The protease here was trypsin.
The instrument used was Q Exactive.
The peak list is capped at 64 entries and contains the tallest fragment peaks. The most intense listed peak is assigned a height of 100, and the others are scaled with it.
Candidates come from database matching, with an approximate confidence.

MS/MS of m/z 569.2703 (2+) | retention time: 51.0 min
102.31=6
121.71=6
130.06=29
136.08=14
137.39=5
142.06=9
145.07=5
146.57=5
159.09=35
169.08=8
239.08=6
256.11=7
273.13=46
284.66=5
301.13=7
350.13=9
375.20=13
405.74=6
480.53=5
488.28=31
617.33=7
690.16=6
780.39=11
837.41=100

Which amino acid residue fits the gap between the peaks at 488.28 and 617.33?
Subtraction gives 129.05, which matches the residue mass of glutamate (E) (129.04).

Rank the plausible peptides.
NWGYELAER - very high, 99%

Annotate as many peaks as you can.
[(375.20, "y3"), (488.28, "y4"), (617.33, "y5"), (780.39, "y6"), (837.41, "y7"), (301.13, "b2"), (273.13, "a2"), (350.13, "int. GYE"), (136.08, "imm. Y"), (159.09, "imm. W")]